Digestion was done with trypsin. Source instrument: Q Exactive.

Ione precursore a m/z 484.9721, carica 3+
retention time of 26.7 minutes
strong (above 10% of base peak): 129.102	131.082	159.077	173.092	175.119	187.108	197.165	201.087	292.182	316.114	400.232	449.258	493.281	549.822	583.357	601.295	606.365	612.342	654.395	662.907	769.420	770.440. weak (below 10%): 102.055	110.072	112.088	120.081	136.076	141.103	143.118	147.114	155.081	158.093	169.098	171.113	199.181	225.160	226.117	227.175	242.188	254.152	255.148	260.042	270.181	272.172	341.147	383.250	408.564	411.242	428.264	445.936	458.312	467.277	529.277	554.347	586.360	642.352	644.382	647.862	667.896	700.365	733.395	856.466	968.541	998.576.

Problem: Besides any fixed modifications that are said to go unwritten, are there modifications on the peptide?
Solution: No, none to report.

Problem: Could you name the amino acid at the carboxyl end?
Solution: Arginine [R].

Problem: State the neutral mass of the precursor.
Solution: Neutral mass = 3 × (m/z − 1.00728) = 1451.894 Da.

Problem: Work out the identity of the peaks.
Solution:
* 175.119 = y1
* 458.312 = y4
* 493.281 = y9^2
* 549.822 = y10^2
* 606.365 = y11^2
* 662.907 = y12^2
* 242.188 = b2
* 158.093 = y1-NH3
* 654.395 = y12-NH3^2
* 225.160 = b2-NH3
* 102.055 = imm(E)
* 112.088 = imm(R-NH3)

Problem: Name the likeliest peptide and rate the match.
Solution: KILIANRGEIAVR
ID confidence: very strong

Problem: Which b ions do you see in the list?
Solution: b2.

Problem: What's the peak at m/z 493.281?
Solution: m/z 493.281 represents y9^2, namely the last 9 residues (ANRGEIAVR), charge 2+.

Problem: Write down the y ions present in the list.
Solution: y1, y4, y9, y10, y11 and y12.